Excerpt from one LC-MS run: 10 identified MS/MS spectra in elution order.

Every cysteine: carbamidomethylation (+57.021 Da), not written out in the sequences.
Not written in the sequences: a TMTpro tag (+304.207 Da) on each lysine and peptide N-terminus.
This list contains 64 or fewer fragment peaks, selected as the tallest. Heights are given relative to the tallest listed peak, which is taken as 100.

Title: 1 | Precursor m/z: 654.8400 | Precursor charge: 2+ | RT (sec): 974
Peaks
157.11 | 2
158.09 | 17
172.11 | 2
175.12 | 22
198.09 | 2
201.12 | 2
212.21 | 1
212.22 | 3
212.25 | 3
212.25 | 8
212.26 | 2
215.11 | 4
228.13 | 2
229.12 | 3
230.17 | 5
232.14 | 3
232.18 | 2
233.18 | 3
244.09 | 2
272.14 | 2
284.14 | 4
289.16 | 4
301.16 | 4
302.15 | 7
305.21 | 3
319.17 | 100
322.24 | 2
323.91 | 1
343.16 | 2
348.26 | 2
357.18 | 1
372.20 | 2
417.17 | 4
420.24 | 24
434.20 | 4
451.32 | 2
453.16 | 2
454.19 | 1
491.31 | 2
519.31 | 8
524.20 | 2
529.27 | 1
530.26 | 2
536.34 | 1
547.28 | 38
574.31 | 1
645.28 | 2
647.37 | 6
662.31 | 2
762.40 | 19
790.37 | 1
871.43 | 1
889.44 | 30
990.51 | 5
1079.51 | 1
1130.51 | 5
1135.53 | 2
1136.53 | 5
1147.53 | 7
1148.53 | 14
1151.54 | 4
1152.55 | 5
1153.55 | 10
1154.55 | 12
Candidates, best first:
1) DVQDLDSGR (0.99)
Modifications: only the fixed ones | Elemental formula: C47[13C]7H90N14[15N]2O21 | Calculated mass: 1307.6642 Da | Backbone bonds with an ion: 8 of 8 | Protein match: RUN and FYVE domain-containing protein 1 (Rufy1, F1LR42) | Order not shown by the fragments: none
Peak identities: 157.11 [y1-H2O]; 158.09 [y1-NH3]; 175.12 [y1]; 201.12 [int. DL-CO]; 215.11 [y2-NH3]; 228.13 [int. VQ]; 229.12 [int. DL]; 232.14 [y2]; 244.09 [int. QD]; 301.16 [y3-H2O]; 302.15 [y3-NH3]; 305.21 [whole tag]; 319.17 [y3]; 343.16 [int. VQD]; 357.18 [int. QDL]; 417.17 [y4-NH3]; 420.24 [b1]; 434.20 [y4]; 491.31 [a2]; 519.31 [b2]; 529.27 [y5-H2O]; 530.26 [y5-NH3]; 547.28 [y5]; 645.28 [y6-NH3]; 647.37 [b3]; 662.31 [y6]; 762.40 [b4]; 790.37 [y7]; 871.43 [y8-H2O]; 889.44 [y8]; 990.51 [b6]

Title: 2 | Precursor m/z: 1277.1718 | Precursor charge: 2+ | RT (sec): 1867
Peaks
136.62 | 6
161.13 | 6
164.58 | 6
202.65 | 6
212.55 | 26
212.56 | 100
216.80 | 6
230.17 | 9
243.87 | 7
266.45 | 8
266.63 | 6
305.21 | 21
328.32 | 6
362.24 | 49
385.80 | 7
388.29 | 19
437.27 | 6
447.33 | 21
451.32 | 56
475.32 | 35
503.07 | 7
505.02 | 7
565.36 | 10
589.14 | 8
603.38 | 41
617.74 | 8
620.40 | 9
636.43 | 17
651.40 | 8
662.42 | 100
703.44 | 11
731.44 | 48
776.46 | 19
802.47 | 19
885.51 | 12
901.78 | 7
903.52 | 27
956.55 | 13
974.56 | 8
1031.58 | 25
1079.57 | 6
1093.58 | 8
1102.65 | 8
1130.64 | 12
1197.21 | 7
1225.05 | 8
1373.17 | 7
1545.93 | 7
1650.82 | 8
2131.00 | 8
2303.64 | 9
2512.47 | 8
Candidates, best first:
1) GIQQATAGVSQDTSENPNK (0.99)
Modifications: only the fixed ones | Elemental formula: C94[13C]14H179N27[15N]4O39 | Calculated mass: 2552.3328 Da | Backbone bonds with an ion: 14 of 18 | Protein match: Glucocorticoid receptor (Nr3c1, P06536) | Order not shown by the fragments: S10-D12, T13-E15
Peak identities: 305.21 [whole tag]; 362.24 [b1]; 447.33 [a2]; 451.32 [y1]; 475.32 [b2]; 565.36 [y2]; 603.38 [b3]; 662.42 [y3]; 703.44 [a4]; 731.44 [b4]; 776.46 [y4]; 802.47 [b5]; 885.51 [b6-H2O]; 903.52 [b6]; 956.55 [b7-H2O]; 974.56 [b7]; 1031.58 [b8]; 1093.58 [y7]; 1102.65 [a9]; 1130.64 [b9]; 1650.82 [y13]

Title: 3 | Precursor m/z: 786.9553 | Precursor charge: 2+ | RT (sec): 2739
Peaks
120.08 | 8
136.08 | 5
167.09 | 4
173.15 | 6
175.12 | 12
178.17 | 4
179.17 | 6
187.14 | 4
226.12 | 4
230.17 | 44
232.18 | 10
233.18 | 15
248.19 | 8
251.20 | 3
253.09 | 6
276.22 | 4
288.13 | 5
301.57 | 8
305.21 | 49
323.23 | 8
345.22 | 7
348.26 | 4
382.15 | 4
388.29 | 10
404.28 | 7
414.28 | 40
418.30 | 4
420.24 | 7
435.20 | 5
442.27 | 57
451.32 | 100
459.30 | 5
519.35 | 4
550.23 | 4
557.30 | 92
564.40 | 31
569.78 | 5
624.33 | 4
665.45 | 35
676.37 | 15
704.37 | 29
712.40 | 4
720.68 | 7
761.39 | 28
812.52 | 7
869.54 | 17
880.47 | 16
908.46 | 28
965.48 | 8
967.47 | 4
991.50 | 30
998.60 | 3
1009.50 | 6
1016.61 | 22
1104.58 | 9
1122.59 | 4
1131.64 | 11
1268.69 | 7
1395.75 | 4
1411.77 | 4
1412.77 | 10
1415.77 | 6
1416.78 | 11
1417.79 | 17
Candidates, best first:
1) HDFGFTIK (0.99)
Modifications: only the fixed ones | Elemental formula: C62[13C]14H115N13[15N]4O18 | Calculated mass: 1571.8957 Da | Backbone bonds with an ion: 7 of 7 | Order not shown by the fragments: none
Peak identities: 120.08 [Imm-F]; 305.21 [whole tag]; 414.28 [a1]; 442.27 [b1]; 451.32 [y1]; 557.30 [b2]; 564.40 [y2]; 665.45 [y3]; 676.37 [a3]; 704.37 [b3]; 761.39 [b4]; 812.52 [y4]; 869.54 [y5]; 880.47 [a5]; 908.46 [b5]; 991.50 [b6-H2O]; 998.60 [y6-H2O]; 1009.50 [b6]; 1016.61 [y6]; 1104.58 [b7-H2O]; 1122.59 [b7]; 1131.64 [y7]

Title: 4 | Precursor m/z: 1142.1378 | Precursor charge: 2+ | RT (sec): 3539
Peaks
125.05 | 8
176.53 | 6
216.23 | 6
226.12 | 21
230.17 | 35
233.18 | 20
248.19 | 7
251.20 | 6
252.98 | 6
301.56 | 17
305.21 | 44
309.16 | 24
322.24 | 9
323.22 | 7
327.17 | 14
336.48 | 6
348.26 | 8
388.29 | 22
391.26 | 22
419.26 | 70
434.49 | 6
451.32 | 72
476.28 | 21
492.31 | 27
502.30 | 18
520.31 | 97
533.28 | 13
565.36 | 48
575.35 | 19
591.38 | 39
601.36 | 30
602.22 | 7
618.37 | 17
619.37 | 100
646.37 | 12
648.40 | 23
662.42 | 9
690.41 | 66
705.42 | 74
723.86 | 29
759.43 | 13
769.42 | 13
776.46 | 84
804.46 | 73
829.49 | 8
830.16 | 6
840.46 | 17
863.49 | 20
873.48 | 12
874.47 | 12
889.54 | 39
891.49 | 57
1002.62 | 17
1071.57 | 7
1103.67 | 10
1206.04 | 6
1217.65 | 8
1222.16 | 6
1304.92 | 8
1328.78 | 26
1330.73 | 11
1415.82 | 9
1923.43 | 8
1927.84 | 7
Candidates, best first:
1) NTVANSPQTLLAGM[Oxidation]NK (0.99)
Modifications: oxidation on M14 | Elemental formula: C85[13C]14H169N23[15N]4O31S | Calculated mass: 2282.2550 Da | Backbone bonds with an ion: 12 of 15 | Protein match: ATP-binding cassette sub-family E member 1 (Abce1, A6IYH8) | Order not shown by the fragments: P7-T9, G13-M14
Peak identities: 226.12 [int. PQ]; 305.21 [whole tag]; 309.16 [int. PQT-H2O]; 327.17 [int. PQT]; 391.26 [a1]; 419.26 [b1]; 451.32 [y1]; 492.31 [a2]; 502.30 [b2-H2O]; 520.31 [b2]; 565.36 [y2]; 591.38 [a3]; 601.36 [b3-H2O]; 619.37 [b3]; 648.40 [y3-CH4SO]; 662.42 [a4]; 690.41 [b4]; 705.42 [y4-CH4SO]; 769.42 [y4]; 776.46 [a5]; 804.46 [b5]; 840.46 [y5]; 863.49 [a6]; 873.48 [b6-H2O]; 889.54 [y6-CH4SO]; 891.49 [b6]; 1002.62 [y7-CH4SO]; 1103.67 [y8-CH4SO]; 1217.65 [b9]; 1328.78 [y10-CH4SO]; 1330.73 [b10]; 1415.82 [y11-CH4SO]

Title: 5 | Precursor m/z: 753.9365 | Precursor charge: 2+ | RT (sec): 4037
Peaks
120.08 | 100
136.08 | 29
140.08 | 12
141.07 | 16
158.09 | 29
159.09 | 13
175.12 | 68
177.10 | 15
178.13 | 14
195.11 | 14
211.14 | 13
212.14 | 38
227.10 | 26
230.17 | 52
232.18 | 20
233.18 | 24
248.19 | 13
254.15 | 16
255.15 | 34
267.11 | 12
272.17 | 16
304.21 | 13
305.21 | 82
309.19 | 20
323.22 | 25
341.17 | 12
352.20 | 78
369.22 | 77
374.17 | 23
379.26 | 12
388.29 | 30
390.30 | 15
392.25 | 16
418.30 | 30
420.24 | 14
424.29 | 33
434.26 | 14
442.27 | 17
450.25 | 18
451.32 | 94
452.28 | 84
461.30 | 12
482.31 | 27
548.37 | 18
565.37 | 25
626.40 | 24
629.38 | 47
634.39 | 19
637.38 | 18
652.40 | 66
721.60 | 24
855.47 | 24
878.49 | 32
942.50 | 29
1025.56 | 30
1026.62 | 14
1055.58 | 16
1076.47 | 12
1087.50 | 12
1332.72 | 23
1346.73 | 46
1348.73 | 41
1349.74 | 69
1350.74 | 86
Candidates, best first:
1) FLSPEFIPPR (0.99)
Modifications: only the fixed ones | Elemental formula: C67[13C]7H112N14[15N]2O17 | Calculated mass: 1505.8567 Da | Backbone bonds with an ion: 8 of 9 | Protein match: Large ribosomal subunit protein bL19m (Mrpl19, A6IAH2) | Order not shown by the fragments: P4-E5
Peak identities: 120.08 [Imm-F]; 158.09 [y1-NH3]; 175.12 [y1]; 195.11 [int. PP]; 211.14 [int. IP]; 227.10 [int. PE]; 255.15 [y2-NH3]; 272.17 [y2]; 305.21 [whole tag]; 352.20 [y3-NH3]; 369.22 [y3]; 374.17 [int. PEF]; 424.29 [a1]; 452.28 [b1]; 482.31 [y4]; 565.37 [b2]; 629.38 [y5]; 634.39 [b3-H2O]; 652.40 [b3]; 855.47 [y7]; 878.49 [b5]; 942.50 [y8]; 1025.56 [b6]; 1055.58 [y9]

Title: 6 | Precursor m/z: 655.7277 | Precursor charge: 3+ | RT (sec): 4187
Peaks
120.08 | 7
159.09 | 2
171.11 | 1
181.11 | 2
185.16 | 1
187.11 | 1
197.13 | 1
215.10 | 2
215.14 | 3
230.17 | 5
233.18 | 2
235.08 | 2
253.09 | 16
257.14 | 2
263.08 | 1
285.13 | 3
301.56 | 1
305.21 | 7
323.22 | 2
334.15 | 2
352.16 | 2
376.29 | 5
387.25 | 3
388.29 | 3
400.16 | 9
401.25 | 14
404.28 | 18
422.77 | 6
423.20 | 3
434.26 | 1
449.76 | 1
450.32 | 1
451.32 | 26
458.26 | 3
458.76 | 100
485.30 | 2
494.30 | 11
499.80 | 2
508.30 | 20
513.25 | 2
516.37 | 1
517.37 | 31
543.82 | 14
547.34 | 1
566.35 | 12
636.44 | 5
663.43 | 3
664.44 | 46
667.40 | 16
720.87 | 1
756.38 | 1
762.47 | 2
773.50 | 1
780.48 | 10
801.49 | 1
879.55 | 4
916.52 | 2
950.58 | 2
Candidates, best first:
1) VIFHDVAVLTDK (0.99)
Modifications: only the fixed ones | Elemental formula: C79[13C]14H151N17[15N]4O24 | Calculated mass: 1964.1592 Da | Backbone bonds with an ion: 11 of 11 | Protein match: Xyloside xylosyltransferase 1 (Xxylt1, D4ADL7) | Order not shown by the fragments: none
Peak identities: 120.08 [Imm-F]; 171.11 [int. VA]; 187.11 [int. DV-CO]; 197.13 [int. LT-H2O]; 215.10 [int. DV]; 215.14 [int. LT]; 253.09 [int. HD]; 257.14 [int. FH-CO]; 285.13 [int. FH]; 305.21 [whole tag]; 352.16 [int. HDV]; 376.29 [a1]; 400.16 [int. FHD]; 401.25 [b4²⁺]; 404.28 [b1]; 423.20 [int. HDVA]; 449.76 [b5-H2O²⁺]; 451.32 [y1]; 458.76 [b5²⁺]; 508.30 [b6²⁺]; 513.25 [int. IFHD]; 517.37 [b2]; 543.82 [b7²⁺]; 566.35 [y2]; 636.44 [a3]; 664.44 [b3]; 667.40 [y3]; 762.47 [y4-H2O]; 773.50 [a4]; 780.48 [y4]; 801.49 [b4]; 879.55 [y5]; 916.52 [b5]; 950.58 [y6]

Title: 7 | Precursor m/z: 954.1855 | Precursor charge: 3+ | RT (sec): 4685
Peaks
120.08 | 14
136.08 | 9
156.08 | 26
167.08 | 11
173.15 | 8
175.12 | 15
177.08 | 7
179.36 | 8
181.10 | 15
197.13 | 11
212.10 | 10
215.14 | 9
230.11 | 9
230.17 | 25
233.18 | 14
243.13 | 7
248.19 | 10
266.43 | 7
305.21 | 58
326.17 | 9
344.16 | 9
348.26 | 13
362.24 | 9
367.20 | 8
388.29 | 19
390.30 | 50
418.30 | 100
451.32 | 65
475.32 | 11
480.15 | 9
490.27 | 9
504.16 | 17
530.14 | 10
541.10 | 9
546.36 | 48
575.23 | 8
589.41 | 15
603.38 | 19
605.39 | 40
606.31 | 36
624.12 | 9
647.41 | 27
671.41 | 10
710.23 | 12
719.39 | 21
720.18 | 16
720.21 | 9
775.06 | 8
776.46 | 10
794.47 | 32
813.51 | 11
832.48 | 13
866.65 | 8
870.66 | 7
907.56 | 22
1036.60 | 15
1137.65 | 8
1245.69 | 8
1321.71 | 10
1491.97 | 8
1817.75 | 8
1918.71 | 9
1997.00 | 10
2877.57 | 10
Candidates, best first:
1) LQTFLETQSQALTEVDM[Oxidation]PGK (0.90)
Modifications: oxidation on M17 | Elemental formula: C113[13C]14H208N26[15N]4O41S | Calculated mass: 2859.5185 Da | Backbone bonds with an ion: 9 of 19 | Order not shown by the fragments: Q8-M17, P18-G19
Peak identities: 120.08 [Imm-F]; 305.21 [whole tag]; 344.16 [int. QSQ]; 390.30 [a1]; 418.30 [b1]; 451.32 [y1]; 490.27 [int. QTFL]; 546.36 [b2]; 605.39 [y3]; 647.41 [b3]; 776.46 [b4-H2O]; 794.47 [b4]; 907.56 [b5]; 1036.60 [b6]; 1137.65 [b7]

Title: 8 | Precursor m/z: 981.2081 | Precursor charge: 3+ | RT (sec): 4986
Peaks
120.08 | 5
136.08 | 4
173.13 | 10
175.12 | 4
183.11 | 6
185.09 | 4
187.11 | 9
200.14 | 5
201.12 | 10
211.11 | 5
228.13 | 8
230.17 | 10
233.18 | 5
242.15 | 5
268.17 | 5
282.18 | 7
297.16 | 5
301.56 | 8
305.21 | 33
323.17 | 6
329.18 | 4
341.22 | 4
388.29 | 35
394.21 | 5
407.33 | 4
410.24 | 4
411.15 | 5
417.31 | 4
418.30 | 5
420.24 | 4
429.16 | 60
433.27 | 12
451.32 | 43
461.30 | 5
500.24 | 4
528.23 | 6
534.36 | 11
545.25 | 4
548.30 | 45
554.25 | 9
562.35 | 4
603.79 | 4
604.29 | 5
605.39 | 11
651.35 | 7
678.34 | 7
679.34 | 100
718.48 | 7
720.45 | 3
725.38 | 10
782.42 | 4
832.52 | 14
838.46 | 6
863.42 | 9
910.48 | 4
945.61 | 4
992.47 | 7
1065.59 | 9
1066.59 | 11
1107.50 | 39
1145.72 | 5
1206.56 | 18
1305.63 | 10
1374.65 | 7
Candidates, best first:
1) QDMPSEDVVSLQVSLINLAM[Oxidation]K (0.90)
Modifications: oxidation on M20 | Elemental formula: C115[13C]14H219N27[15N]4O41S2 | Calculated mass: 2940.5797 Da | Backbone bonds with an ion: 9 of 20 | Protein match: Vacuolar protein sorting-associated protein 35 (Vps35, A0A8I6AI89) | Order not shown by the fragments: P4-S5, S10-M20
Peak identities: 173.13 [int. SL-CO]; 183.11 [int. SL-H2O]; 185.09 [int. PS]; 187.11 [int. VS]; 200.14 [int. QV-CO]; 201.12 [int. SL]; 228.13 [int. QV]; 242.15 [int. LQ]; 305.21 [whole tag]; 329.18 [int. SLQ]; 341.22 [int. LQV]; 429.16 [int. PSED]; 433.27 [b1]; 451.32 [y1]; 528.23 [int. PSEDV]; 534.36 [y2-CH4SO]; 548.30 [b2]; 605.39 [y3-CH4SO]; 651.35 [a3]; 679.34 [b3]; 718.48 [y4-CH4SO]; 832.52 [y5-CH4SO]; 863.42 [b5]; 945.61 [y6-CH4SO]; 992.47 [b6]; 1107.50 [b7]; 1145.72 [y8-CH4SO]; 1206.56 [b8]; 1305.63 [b9]; 1374.65 [b10-H2O]

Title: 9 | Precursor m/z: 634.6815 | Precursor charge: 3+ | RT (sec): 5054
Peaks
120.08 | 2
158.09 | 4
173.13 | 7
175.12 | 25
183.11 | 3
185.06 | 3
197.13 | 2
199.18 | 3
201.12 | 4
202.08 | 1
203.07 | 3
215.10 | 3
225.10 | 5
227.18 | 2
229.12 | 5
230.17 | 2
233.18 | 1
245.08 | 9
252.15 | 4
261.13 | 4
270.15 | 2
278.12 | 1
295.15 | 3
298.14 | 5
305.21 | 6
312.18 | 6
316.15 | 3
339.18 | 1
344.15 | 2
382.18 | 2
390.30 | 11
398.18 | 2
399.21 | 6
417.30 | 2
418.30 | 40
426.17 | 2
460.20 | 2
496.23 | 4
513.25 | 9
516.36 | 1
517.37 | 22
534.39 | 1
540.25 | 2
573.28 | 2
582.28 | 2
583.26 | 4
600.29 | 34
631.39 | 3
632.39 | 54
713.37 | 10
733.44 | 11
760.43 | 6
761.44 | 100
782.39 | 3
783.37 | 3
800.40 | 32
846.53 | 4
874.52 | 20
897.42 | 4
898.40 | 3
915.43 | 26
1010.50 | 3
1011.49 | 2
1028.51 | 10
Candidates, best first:
1) IVDEILDSLSNSHR (0.99)
Modifications: only the fixed ones | Elemental formula: C75[13C]7H137N21[15N]2O28 | Calculated mass: 1901.0179 Da | Backbone bonds with an ion: 13 of 13 | Protein match: Capping protein regulator and myosin 1 linker 1 (Carmil1, A0A8I6A2B1) | Order not shown by the fragments: none
Peak identities: 158.09 [y1-NH3]; 173.13 [int. SL-CO]; 175.12 [y1]; 183.11 [int. SL-H2O]; 185.06 [int. DS-H2O]; 199.18 [int. IL-CO]; 201.12 [int. SL]; 202.08 [int. SN]; 203.07 [int. DS]; 215.10 [int. VD]; 225.10 [int. SH]; 227.18 [int. IL]; 229.12 [int. LD]; 245.08 [int. DE]; 295.15 [y2-NH3]; 298.14 [int. LDS-H2O]; 305.21 [whole tag]; 312.18 [y2]; 316.15 [int. LDS]; 344.15 [int. VDE]; 382.18 [y3-NH3]; 390.30 [a1]; 399.21 [y3]; 418.30 [b1]; 426.17 [int. SNSH]; 496.23 [y4-NH3]; 513.25 [y4]; 517.37 [b2]; 582.28 [y5-H2O]; 583.26 [y5-NH3]; 600.29 [y5]; 632.39 [b3]; 713.37 [y6]; 733.44 [a4]; 761.44 [b4]; 782.39 [y7-H2O]; 783.37 [y7-NH3]; 800.40 [y7]; 846.53 [a5]; 874.52 [b5]; 897.42 [y8-H2O]; 898.40 [y8-NH3]; 915.43 [y8]; 1010.50 [y9-H2O]; 1011.49 [y9-NH3]; 1028.51 [y9]

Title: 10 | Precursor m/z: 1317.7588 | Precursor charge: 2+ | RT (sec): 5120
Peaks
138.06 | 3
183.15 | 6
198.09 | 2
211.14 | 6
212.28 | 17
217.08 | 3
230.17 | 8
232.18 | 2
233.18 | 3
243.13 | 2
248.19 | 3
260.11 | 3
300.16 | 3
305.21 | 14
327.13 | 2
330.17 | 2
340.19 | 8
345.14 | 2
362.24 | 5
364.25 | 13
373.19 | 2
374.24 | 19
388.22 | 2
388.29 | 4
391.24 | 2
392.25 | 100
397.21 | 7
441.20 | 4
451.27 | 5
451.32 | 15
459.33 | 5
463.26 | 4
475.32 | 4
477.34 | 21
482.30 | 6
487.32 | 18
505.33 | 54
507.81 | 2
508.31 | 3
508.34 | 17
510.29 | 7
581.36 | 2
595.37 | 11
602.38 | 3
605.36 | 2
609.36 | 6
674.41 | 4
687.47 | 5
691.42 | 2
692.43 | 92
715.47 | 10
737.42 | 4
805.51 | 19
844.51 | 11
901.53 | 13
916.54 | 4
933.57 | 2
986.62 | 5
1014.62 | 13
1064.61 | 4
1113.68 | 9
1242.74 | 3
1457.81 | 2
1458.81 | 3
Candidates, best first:
1) SIPLEGLVQSELMQLPSGK (0.99)
Modifications: only the fixed ones | Elemental formula: C105[13C]14H202N24[15N]4O35S | Calculated mass: 2633.4959 Da | Backbone bonds with an ion: 16 of 18 | Order not shown by the fragments: Q9-E11
Peak identities: 183.15 [int. IP-CO]; 211.14 [int. IP]; 217.08 [int. SE]; 243.13 [int. LE]; 260.11 [int. MQ]; 300.16 [int. LEG]; 305.21 [whole tag]; 327.13 [int. QSE-H2O]; 330.17 [int. SEL]; 340.19 [int. PLE]; 345.14 [int. QSE]; 364.25 [a1]; 373.19 [int. LMQ]; 392.25 [b1]; 397.21 [int. PLEG]; 451.32 [y1]; 477.34 [a2]; 487.32 [b2-H2O]; 505.33 [b2]; 508.34 [y2]; 510.29 [int. PLEGL]; 595.37 [y3]; 602.38 [b3]; 609.36 [int. PLEGLV]; 674.41 [y4-H2O]; 687.47 [a4]; 692.43 [y4]; 715.47 [b4]; 805.51 [y5]; 844.51 [b5]; 901.53 [b6]; 916.54 [y6-NH3]; 933.57 [y6]; 986.62 [a7]; 1014.62 [b7]; 1064.61 [y7]; 1113.68 [b8]; 1457.81 [b11]; 1458.81 [b11+i]

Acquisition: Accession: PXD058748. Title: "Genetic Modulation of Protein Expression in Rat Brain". Taxon: Rattus norvegicus. Experimental condition: material: whole brain. The proteins were cleaved with trypsin. MS instrument: Orbitrap Fusion | fragmentation: HCD.